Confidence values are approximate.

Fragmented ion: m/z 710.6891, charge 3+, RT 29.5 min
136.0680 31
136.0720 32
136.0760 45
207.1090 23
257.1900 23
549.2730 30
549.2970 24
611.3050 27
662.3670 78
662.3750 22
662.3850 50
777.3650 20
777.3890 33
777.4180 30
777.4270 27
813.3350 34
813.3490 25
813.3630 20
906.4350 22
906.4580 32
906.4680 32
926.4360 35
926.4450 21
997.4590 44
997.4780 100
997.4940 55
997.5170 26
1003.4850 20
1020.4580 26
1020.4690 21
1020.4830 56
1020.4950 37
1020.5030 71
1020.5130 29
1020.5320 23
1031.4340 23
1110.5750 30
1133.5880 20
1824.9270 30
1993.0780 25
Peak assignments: 136.0760 [immonium Y]; 207.1090 [a2]; 549.2730 [y4]; 662.3670 [y5]; 777.3890 [y6]; 813.3350 [b7]; 906.4350 [y7]; 926.4360 [b8]; 997.4590 [b9]; 1003.4850 [y8-NH3]; 1020.4690 [y8]; 1110.5750 [b10]; 1133.5880 [y9]; 1824.9270 [b16]
Ranking: {"AYDGKDYIALNEDLRSWT": "50%", "AYDGKDYLALNEDLRSWT": "50%"}
I/L variants: identical fragment masses.
Observed mass: 2129.045 Da

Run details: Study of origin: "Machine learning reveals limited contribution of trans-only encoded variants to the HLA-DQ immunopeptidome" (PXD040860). In terms of species, the sample is from Homo sapiens. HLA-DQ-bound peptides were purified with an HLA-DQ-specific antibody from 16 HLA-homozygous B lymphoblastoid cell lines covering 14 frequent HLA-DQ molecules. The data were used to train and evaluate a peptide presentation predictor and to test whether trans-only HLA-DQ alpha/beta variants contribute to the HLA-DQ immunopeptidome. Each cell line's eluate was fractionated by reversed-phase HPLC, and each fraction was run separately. Experimental condition: run type: fraction series; strain: IHW09023; material: HLA-homozygous B lymphoblastoid cells; medium: RPMI with 15% fetal bovine serum and sodium pyruvate; extract: HLA-DQ-bound peptides (SPVL3 antibody affinity eluate); fraction: RP-HPLC fraction 25. Enzyme: none (no digestion step). Spectra from TripleTOF 5600.